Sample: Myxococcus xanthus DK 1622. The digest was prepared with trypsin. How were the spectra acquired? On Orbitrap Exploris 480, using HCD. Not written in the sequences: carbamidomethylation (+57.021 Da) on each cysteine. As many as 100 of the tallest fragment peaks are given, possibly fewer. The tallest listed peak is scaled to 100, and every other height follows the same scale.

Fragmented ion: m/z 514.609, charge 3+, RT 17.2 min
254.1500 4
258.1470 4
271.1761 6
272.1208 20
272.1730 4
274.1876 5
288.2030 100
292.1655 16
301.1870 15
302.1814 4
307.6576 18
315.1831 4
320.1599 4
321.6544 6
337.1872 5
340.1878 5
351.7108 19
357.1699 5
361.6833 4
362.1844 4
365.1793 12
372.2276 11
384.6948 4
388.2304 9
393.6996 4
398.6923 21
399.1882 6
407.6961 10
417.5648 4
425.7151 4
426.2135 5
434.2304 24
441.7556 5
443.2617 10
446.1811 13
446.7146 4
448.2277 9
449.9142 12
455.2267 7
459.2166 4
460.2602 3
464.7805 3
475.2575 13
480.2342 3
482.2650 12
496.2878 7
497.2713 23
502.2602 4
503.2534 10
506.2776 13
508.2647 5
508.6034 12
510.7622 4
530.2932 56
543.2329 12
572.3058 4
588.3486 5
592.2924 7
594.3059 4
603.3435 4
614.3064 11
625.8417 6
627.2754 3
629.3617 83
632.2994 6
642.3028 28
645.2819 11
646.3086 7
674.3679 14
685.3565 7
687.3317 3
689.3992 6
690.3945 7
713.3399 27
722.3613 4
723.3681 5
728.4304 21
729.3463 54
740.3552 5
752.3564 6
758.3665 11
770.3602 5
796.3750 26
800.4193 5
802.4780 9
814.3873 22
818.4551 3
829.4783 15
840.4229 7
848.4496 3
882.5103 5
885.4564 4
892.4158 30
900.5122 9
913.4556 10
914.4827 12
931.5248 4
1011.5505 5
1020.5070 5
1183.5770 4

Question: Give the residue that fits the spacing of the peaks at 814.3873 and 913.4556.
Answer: A gap of 99.0683 fits valine (V), residue mass 99.0684.

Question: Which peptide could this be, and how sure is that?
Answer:
1. CREPVATVVSAAGPK - near certain, 99%

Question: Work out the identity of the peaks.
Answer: 629.3617 [y7] | 530.2932 [y6] | 642.3028 [b5] | 713.3399 [b6] | 796.3750 [b7-H2O] | 814.3873 [b7] | 398.6923 [b7-H2O(2+)] | 728.4304 [y8] | 272.1208 [b4(2+)] | 301.1870 [y3] | 829.4783 [y9] | 446.1811 [b3] | 508.6034 [precursor-H2O(3+)] | 543.2329 [b4] | 372.2276 [y4] | 614.3064 [a5] | 407.6961 [b7(2+)] | 443.2617 [y5] | 913.4556 [b8] | 900.5122 [y10] | 448.2277 [b8-H2O(2+)] | 321.6544 [b5(2+)] | 399.1882 [b7-NH3(2+)] | 357.1699 [b6(2+)] | 882.5103 [y10-H2O] | 441.7556 [y10-H2O(2+)] | 315.1831 [y7(2+)] | 258.1470 [int. VSA] | 885.4564 [a8]
Probable second peptide in the scan: HRADLEQTLSNVR [z=3] - 274.1876 [y2] | 388.2304 [y3] | 480.2342 [b4] | 588.3486 [y5] | 722.3613 [b6]